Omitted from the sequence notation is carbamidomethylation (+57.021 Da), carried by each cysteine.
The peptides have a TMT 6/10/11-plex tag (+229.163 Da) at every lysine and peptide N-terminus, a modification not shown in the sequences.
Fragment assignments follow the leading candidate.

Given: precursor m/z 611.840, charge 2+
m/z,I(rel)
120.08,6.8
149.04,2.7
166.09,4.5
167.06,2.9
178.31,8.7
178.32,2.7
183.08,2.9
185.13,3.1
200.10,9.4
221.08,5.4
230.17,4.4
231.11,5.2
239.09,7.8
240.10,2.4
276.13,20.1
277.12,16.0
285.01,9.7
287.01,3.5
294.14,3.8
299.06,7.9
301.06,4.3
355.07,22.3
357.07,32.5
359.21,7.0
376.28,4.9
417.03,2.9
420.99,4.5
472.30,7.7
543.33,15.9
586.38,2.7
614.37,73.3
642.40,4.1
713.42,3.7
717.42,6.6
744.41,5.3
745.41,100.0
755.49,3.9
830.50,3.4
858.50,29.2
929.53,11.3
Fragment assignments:
166.09 → y1
294.14 → y2
359.21 → b1
472.30 → b2
543.33 → b3
614.37 → b4
745.41 → b5
858.50 → b6
929.53 → b7
276.13 → y2-H2O
277.12 → y2-NH3
586.38 → a4
717.42 → a5
830.50 → a6
185.13 → internal IA
200.10 → internal AQ
120.08 → imm F
230.17 → cleaved tag
Match: EIAAMLAQF
Match probability: 0.99
Could also be: nothing close
Modified residues: only the fixed ones; Formula: C53[13C]4H92N11[15N]O15S; Bonds covered: 8 of 8; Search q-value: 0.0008; Neutral mass: 1221.665 Da; Specificity: one end was not made by the enzyme

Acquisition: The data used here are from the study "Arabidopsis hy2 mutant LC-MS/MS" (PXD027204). Species sampled: Arabidopsis thaliana. Experimental condition: strain: Col-4; material: seedlings; genotype: wild type; medium: half-strength Murashige and Skoog, 1% sucrose, agar; fraction: 5. The enzyme used for digestion was trypsin. Acquired on Orbitrap Fusion Lumos with HCD.